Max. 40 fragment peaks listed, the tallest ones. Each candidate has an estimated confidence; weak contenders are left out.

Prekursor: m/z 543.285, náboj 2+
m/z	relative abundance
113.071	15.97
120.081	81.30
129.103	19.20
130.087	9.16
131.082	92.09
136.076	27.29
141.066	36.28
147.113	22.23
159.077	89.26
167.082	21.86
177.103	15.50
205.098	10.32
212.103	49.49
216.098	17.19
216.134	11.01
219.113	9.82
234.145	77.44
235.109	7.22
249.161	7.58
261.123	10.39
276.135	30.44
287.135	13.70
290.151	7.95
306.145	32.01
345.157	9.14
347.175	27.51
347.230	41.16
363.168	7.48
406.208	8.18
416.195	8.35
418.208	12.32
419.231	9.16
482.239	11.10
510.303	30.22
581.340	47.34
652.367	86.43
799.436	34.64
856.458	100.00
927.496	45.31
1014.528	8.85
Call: ASAGFAAYISK 0.99
Cleavages seen: 8 of 10
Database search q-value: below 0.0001
From protein: Phosphoglucomutase (pgcA, P18159)
Taxon: Bacillus subtilis
Measured neutral mass: 1084.555 Da
Peak annotations: y8 = 856.46, a2 = 131.08, b2 = 159.08, y6 = 652.37, F immonium = 120.08, y2 = 234.15, b3-H2O = 212.10, y9 = 927.50, y3 = 347.23, b2-H2O = 141.07, y7 = 799.44, int AAY = 306.15, int AGF = 276.14, int AGFA = 347.18, Y immonium = 136.08, y1 = 147.11, y1-H2O = 129.10, int SAG = 216.10, int GF-CO = 177.10, b4 = 287.14, y2-H2O = 216.13, int GF = 205.10, int FA = 219.11, int AAYI = 419.23, y1-NH3 = 130.09, y10 = 1014.53, b5-H2O = 416.20, int FAA = 290.15, int SAGF = 363.17, int AY = 235.11

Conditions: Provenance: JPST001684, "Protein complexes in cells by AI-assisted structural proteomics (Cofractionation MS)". organism=Bacillus subtilis subsp. subtilis str. 168. Cleavage enzyme: trypsin. The instrument was Q Exactive.